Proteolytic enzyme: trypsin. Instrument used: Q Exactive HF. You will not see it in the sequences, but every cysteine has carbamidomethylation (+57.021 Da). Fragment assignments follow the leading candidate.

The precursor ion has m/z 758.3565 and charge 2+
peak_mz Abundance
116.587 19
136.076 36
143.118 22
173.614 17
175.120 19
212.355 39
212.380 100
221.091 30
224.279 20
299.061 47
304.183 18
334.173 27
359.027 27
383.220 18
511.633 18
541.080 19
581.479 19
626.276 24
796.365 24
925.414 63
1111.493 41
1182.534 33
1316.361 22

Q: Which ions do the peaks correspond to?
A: 136.076 is imm(Y); 143.118 is imm(K(ac)); 175.120 is y1; 221.091 is b2; 334.173 is b3; 626.276 is y4; 796.365 is y5; 925.414 is y6; 1111.493 is y7; 1182.534 is y8

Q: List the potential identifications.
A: YGLAWEK[Acetyl]YCQR
Certainty: near certain, 99%

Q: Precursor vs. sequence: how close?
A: From the calculated m/z, 758.3561, an error of +0.5 ppm follows.

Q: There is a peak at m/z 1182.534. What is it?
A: The peak at m/z 1182.534 is assigned to y8, which represents the last 8 residues (AWEKYCQR), charge 1+.

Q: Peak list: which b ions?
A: b2 and b3.

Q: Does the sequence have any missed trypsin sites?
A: There are none.